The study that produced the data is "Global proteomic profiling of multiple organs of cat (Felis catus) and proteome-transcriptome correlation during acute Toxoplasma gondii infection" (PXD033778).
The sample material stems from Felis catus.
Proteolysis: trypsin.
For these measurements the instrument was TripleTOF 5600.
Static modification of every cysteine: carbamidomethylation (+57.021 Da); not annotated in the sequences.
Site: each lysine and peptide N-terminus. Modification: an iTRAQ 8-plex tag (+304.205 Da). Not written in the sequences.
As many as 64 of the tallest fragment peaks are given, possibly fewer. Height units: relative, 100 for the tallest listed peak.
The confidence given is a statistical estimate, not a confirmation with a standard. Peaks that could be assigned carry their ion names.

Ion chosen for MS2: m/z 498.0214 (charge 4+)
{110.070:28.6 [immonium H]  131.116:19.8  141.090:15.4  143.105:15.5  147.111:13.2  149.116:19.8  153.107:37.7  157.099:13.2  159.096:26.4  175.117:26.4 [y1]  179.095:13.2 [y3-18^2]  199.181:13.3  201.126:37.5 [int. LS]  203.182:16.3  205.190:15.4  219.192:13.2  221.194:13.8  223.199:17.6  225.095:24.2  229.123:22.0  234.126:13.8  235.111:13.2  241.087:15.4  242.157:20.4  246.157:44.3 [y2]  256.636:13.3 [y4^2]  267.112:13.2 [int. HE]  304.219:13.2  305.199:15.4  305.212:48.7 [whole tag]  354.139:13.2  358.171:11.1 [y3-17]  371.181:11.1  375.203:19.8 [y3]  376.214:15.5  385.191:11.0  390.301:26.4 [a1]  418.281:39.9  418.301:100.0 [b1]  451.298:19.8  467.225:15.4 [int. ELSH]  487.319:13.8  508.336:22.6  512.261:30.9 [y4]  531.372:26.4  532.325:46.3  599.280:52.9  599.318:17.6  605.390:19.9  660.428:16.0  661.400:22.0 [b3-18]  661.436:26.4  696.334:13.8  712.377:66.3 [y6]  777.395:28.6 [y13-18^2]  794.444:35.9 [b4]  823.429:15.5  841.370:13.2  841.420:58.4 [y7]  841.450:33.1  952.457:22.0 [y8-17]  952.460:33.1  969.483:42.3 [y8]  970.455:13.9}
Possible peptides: {"LNFDLLQELSHEAR": "very strong, 99%"}
Mods: only the fixed ones
Chemical formula: C81[13C]7H141N24[15N]O27
Monoisotopic mass: 1988.0634 Da
Explained intensity: 45%
Backbone bonds with an ion: 9 of 13
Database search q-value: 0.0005
Measured neutral mass: 1988.056 Da